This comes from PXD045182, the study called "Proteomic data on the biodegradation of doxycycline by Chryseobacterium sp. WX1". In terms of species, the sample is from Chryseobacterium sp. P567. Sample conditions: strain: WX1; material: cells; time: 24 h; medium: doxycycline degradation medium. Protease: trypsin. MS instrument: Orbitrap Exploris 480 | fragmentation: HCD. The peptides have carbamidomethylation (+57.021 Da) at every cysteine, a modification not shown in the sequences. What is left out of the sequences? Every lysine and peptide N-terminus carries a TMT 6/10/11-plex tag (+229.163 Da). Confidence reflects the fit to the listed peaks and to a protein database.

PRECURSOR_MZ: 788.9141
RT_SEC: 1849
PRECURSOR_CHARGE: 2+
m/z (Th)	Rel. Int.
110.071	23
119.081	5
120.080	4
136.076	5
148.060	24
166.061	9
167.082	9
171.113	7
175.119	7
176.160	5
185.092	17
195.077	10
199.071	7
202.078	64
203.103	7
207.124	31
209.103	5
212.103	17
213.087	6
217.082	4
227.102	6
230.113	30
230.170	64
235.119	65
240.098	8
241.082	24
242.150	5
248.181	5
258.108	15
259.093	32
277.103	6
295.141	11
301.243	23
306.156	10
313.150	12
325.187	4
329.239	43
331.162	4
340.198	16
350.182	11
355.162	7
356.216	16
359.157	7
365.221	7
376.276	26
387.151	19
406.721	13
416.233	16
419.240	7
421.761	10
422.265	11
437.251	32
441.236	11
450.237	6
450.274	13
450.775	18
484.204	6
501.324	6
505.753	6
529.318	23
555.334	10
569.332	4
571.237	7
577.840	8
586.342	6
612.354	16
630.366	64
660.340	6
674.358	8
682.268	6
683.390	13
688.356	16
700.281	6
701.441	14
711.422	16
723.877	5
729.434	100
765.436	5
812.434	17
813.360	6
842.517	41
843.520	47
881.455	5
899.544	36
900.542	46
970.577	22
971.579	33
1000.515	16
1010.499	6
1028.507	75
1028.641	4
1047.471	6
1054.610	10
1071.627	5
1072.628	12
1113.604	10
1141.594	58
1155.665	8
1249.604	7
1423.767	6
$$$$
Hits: {"GEITVIGATTQEE": "firm"}
Elemental formula: C64[13C]4H114N15[15N]O26
Monoisotopic mass: 1575.8195 Da
Error: -3.7 ppm
Measured neutral mass: 1575.814 Da
Order not fixed by the main ion series: G1-E2, T10-Q11
Fragment matches: b5 (729.434), b4 (630.366), whole tag (230.170), b6 (842.517), b7 (899.544), y2-H2O (259.093), int GAT (230.113), y1 (148.060), b3 (529.318), b8 (970.577), y3-H2O (387.151), int GAT-H2O (212.103), b2 (416.233), b4-H2O (612.354), b5-H2O (711.422), a5 (701.441), int TTQ-H2O (313.150), int TQE (359.157), y2 (277.103), a3 (501.324), int IGA (242.150), b9 (1071.627), int TTQ (331.162)